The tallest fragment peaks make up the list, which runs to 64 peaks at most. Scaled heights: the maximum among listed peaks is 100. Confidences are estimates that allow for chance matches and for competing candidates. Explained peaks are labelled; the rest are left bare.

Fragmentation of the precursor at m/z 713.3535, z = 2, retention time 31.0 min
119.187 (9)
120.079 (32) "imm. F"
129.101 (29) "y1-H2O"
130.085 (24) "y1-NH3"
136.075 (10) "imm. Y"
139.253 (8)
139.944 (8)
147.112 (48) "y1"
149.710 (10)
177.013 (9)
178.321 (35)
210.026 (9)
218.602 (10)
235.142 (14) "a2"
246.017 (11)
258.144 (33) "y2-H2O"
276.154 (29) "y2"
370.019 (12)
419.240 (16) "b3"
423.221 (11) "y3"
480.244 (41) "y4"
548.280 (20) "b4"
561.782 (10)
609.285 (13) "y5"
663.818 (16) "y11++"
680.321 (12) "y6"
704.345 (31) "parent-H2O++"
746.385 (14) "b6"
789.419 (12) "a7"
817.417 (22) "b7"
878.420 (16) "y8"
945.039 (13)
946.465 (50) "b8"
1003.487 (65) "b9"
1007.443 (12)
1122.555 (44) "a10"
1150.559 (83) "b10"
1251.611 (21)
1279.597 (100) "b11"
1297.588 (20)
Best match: VYREPTAEGFEK, 99%
Mods: none
Formula: C64H96N16O21
Monoisotopic mass: 1424.6936 Da
Cleavages seen: 9 of 11
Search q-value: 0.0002

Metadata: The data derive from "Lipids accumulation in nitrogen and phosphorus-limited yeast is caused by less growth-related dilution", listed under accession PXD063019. The study's record names Yarrowia lipolytica and Rhodotorula toruloides. Conditions of this sample: strain: IFO0880; material: cells; method: label-free data-dependent acquisition, Orbitrap Fusion Lumos. The peptides result from digestion with trypsin. The fragmentation method was HCD.